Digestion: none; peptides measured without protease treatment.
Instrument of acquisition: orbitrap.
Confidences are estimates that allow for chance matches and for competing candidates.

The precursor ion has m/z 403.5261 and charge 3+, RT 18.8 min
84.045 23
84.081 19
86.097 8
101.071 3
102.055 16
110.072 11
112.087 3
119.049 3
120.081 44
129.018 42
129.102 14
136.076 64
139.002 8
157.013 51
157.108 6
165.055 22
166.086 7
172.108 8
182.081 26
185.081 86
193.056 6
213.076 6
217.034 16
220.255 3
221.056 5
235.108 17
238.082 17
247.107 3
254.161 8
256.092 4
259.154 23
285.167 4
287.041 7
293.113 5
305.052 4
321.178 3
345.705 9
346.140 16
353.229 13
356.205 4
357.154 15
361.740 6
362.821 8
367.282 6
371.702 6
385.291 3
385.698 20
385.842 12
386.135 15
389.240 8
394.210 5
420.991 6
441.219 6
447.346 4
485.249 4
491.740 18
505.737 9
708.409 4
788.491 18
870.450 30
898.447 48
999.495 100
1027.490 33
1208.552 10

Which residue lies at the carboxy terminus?
Tyrosine, Y.

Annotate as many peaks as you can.
84.045 immonium E-H2O, 101.071 immonium Q, 102.055 immonium E, 112.087 immonium R-NH3, 136.076 immonium Y, 182.081 y1+, 285.167 b2+, 293.113 y2-H2O+, 321.178 b5++, 356.205 b3+, 385.698 b6++, 441.219 b7-NH3++, 485.249 b4+, 505.737 b8-NH3++, 870.450 a7+, 898.447 b7+, 999.495 a8+, 1027.490 b8+

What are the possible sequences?
RQAEREQEY
Conf.: 99%

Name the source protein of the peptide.
Misshapen-like kinase 1 (MINK1, Q8N4C8), residues 443 to 451.